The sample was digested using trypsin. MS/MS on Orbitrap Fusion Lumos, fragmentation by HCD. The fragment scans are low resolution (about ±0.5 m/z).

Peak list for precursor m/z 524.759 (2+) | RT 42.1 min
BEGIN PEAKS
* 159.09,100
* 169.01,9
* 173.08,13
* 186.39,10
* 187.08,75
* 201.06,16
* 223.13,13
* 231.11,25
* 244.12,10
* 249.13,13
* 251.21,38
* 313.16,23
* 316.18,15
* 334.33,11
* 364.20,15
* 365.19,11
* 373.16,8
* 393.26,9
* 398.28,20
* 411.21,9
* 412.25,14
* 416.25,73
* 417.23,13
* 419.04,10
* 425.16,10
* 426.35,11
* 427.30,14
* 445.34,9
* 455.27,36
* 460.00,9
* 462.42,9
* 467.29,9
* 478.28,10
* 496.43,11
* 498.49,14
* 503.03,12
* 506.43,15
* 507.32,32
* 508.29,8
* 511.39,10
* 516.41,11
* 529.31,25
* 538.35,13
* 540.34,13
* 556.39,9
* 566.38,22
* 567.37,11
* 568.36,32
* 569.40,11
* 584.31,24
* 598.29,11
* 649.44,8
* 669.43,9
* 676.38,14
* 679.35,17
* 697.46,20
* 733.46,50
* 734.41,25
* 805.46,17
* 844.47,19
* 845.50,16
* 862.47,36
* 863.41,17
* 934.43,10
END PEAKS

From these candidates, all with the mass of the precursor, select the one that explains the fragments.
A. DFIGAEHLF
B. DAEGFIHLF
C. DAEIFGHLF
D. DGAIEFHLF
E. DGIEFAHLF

Option: B; peptide: DAEGFIHLF. Tally of matched b and y ions: 3 for A, 9 for B, 6 for C, 5 for D and 4 for E.

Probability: 99%
Identified fragments: 416.25 -> y(3) | 529.31 -> y(4) | 676.38 -> y(5) | 733.46 -> y(6) | 862.47 -> y(7) | 467.29 -> y(8)(2+) | 187.08 -> b(2) | 316.18 -> b(3) | 373.16 -> b(4) | 398.28 -> y(3)-H2O | 844.47 -> y(7)-H2O | 169.01 -> b(2)-H2O | 159.09 -> a(2) | 417.23 -> y(3) M+1 | 734.41 -> y(6) M+1 | 863.41 -> y(7) M+1